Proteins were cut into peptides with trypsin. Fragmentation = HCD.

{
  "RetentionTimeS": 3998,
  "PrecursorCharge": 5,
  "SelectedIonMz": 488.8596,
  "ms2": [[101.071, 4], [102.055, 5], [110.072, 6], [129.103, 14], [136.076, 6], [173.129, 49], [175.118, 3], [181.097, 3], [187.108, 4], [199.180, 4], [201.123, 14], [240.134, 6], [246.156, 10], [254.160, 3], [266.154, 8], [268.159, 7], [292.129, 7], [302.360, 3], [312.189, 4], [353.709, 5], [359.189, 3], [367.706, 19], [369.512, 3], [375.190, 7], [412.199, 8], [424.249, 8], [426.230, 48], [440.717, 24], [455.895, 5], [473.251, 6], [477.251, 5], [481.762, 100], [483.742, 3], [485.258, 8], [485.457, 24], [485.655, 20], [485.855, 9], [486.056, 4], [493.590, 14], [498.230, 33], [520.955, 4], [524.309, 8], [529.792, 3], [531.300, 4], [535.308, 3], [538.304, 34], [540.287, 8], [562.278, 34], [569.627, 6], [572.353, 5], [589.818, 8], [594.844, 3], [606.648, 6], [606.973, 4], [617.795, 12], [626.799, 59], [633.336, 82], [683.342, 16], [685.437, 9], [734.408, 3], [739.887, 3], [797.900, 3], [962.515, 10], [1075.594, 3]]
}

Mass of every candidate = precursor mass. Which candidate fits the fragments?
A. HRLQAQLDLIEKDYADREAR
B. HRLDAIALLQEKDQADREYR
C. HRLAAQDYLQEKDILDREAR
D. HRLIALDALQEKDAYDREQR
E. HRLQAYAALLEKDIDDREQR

Option A. b and y ions matched in the spectrum: 26 for A, 3 for B, 5 for C, 1 for D and 3 for E.

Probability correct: 99%
Peaks accounted for: 175.118 is y1; 246.156 is y2; 531.300 is y4; 266.154 is y4²⁺; 359.189 is y6²⁺; 440.717 is y7²⁺; 498.230 is y8²⁺; 562.278 is y9²⁺; 375.190 is y9³⁺; 626.799 is y10²⁺; 683.342 is y11²⁺; 455.895 is y11³⁺; 739.887 is y12²⁺; 493.590 is y12³⁺; 569.627 is y14³⁺; 535.308 is b4; 268.159 is b4²⁺; 734.408 is b6; 367.706 is b6²⁺; 424.249 is b7²⁺; 962.515 is b8; 481.762 is b8²⁺; 1075.594 is b9; 538.304 is b9²⁺; 594.844 is b10²⁺; 520.955 is b13³⁺; 617.795 is y10-H2O²⁺; 473.251 is b8-NH3²⁺; 529.792 is b9-NH3²⁺; 485.258 is parent-H2O⁵⁺; 485.457 is parent-NH3⁵⁺; 101.071 is Imm-Q; 102.055 is Imm-E; 110.072 is Imm-H; 136.076 is Imm-Y; 485.655 is parent-NH3⁵⁺ 13C; 485.855 is parent-NH3⁵⁺ 13C2; 486.056 is parent-NH3⁵⁺ 13C3